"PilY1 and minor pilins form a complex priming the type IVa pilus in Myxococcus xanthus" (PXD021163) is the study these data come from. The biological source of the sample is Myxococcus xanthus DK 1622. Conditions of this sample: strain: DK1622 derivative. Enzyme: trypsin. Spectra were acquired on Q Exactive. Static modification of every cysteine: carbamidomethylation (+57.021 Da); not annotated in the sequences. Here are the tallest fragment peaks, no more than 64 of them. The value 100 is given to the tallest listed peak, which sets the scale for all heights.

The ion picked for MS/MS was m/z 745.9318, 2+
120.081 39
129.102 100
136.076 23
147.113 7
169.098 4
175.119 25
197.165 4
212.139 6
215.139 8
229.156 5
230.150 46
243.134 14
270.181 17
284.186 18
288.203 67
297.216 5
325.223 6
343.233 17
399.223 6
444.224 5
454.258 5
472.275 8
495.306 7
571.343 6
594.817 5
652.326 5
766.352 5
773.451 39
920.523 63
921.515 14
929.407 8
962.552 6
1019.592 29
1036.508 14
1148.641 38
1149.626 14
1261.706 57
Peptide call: TKLEVFGILSDLR
Estimated probability: 0.99
Could also be: n/a
PTMs: none | Formula: C68H115N17O20 | Calculated mass: 1489.8504 Da | Source protein: TonB-dependent receptor (MXAN_7331, Q1CVX9) | Location: 406-418 | Protein's organism: Myxococcus xanthus | Measured neutral mass: 1489.849 Da | Stretches of unproven order: T1-K2, G7-D11
Peak labels:
120.081 39 imm(F)
129.102 100 unknown
136.076 23 unknown
147.113 7 unknown
169.098 4 unknown
175.119 25 y1
197.165 4 unknown
212.139 6 b2-H2O
215.139 8 int. LE-CO
229.156 5 unknown
230.150 46 b2
243.134 14 int. LE
270.181 17 unknown
284.186 18 unknown
288.203 67 y2
297.216 5 unknown
325.223 6 b3-H2O
343.233 17 b3
399.223 6 unknown
444.224 5 unknown
454.258 5 unknown
472.275 8 b4
495.306 7 unknown
571.343 6 b5
594.817 5 unknown
652.326 5 unknown
766.352 5 unknown
773.451 39 y7
920.523 63 y8
921.515 14 unknown
929.407 8 unknown
962.552 6 unknown
1019.592 29 y9
1036.508 14 unknown
1148.641 38 y10
1149.626 14 unknown
1261.706 57 y11